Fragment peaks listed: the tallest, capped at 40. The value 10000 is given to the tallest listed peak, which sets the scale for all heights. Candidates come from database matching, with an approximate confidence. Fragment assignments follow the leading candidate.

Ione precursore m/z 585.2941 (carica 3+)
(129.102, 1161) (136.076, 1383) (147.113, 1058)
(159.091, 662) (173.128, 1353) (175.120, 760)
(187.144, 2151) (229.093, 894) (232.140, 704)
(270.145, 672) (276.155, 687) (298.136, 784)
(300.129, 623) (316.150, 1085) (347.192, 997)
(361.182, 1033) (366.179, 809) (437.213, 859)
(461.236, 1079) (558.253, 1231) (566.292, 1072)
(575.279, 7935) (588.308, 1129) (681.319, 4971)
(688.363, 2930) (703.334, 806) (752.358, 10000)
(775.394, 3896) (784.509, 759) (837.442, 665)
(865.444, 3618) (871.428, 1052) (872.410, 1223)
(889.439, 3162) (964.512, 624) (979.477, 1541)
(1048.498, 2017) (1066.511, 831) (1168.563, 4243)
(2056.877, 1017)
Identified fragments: y1 147.113; y2 276.155; y3 347.192; y4 461.236; y5 575.279; y6 688.363; y7 775.394; y8 889.439; b3 316.150; b5 566.292; b6 681.319; b7 752.358; b8 865.444; b9 979.477; b10 1066.511; y1-H2O 129.102; y5-NH3 558.253; y8-H2O 871.428; y8-NH3 872.410; b3-H2O 298.136; b10-H2O 1048.498; a8 837.442; int NN 229.093; int NNA 300.129; int LHD 366.179; int LHDA 437.213
Best candidate: (fo)-TSVLHDALNSINNAEK
Confidence: 80%
Next best: TS(fo)VLHDALNSINNAEK (5%); other (15%)
These differ only in where the modification sits.

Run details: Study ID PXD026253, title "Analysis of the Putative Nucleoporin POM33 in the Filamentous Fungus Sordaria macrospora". Taxon: Sordaria macrospora. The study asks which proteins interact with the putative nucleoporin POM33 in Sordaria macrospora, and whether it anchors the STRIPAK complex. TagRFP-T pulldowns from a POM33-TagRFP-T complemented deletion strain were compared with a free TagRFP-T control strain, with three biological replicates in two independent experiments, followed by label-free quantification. Conditions of this sample: material: mycelium; medium: biomalt maize medium (BMM), liquid; time: 3 days growth; extract: anti-TagRFP-T pulldown, in-gel tryptic digest. Cleaved with trypsin. Source instrument: Q Exactive HF. Charge deconvolution was applied to those fragments whose charge was readable.